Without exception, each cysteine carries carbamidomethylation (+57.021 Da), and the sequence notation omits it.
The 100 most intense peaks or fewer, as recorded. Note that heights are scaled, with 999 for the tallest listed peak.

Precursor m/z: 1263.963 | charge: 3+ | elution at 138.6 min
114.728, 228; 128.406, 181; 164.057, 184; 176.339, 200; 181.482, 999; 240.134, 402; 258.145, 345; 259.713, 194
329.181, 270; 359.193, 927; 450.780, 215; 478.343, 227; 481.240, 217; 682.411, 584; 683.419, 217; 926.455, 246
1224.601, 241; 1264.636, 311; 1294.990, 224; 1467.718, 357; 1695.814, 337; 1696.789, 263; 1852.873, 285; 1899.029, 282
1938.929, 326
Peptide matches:
1) VASVASTLETTFETISTLSGVDLENGTCSHPLIPDK (uncertain)
Explained peaks: 359.193 [y3+], 682.411 [y6+], 240.134 [b3-H2O+], 1467.718 [y13+], 258.145 [b3+], 1695.814 [y15+], 1938.929 [y18+], 329.181 [ASVA internal], 926.455 [y17++], 1224.601 [y11+], 683.419 [y6+ iso1]

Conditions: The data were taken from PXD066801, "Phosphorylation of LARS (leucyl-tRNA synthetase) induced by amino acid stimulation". Source species: Homo sapiens. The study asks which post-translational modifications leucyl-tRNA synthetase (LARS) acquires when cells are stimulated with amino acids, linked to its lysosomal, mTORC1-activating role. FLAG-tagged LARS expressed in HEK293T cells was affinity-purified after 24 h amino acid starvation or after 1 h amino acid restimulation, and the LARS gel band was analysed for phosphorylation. The sample: strain: HEK293T; material: cells; genotype: overexpression of FLAG-tagged LARS; extract: anti-FLAG affinity purification, in-gel digest of LARS band. Protease for the digest: trypsin. For these measurements the instrument was Orbitrap Eclipse.